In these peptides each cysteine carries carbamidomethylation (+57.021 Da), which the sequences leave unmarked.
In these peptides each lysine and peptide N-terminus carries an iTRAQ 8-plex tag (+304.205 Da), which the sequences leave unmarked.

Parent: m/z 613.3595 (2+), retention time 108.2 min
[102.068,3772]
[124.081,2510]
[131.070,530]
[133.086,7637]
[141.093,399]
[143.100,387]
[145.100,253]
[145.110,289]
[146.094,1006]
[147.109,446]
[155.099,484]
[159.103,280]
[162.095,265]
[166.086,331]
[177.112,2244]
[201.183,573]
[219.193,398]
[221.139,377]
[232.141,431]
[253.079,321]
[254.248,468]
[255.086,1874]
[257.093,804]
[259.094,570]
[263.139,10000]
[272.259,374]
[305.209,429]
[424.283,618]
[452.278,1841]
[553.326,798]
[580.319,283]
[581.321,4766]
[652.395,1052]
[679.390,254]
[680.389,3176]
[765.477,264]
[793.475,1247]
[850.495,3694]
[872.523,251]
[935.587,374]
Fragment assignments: {"166.09": "y(1)", "263.14": "y(2)", "424.28": "a(1)", "452.28": "b(1)", "553.33": "a(2)", "581.32": "b(2)", "652.40": "a(3)", "680.39": "b(3)", "765.48": "a(4)", "793.48": "b(4)", "850.50": "b(5)"}
Matches:
- FEVLGIPF (99%)
Modifications: only the fixed ones
Chemical formula: C54[13C]7H92N11[15N]O14
Error: -1.4 ppm
Cleavages seen: 7 of 7
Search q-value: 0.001
From protein: Ras-related protein Rab-34 (RAB34, Q9BZG1)
Position in protein: 94-101
Protein's organism: Homo sapiens
Observed mass: 1224.704 Da
Residues whose order the peaks leave open: none

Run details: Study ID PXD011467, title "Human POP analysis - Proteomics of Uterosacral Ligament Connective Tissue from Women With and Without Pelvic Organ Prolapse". Sample organism: Homo sapiens. Tissue ground in liquid nitrogen, extracted in SDS/DTT/Tris buffer at 95 °C with sonication, tryptic digestion, iTRAQ labelling, LC-MS/MS on a Q Exactive. The sample: material: uterosacral ligament connective tissue. The digestion used trypsin. Acquisition was done on Q Exactive.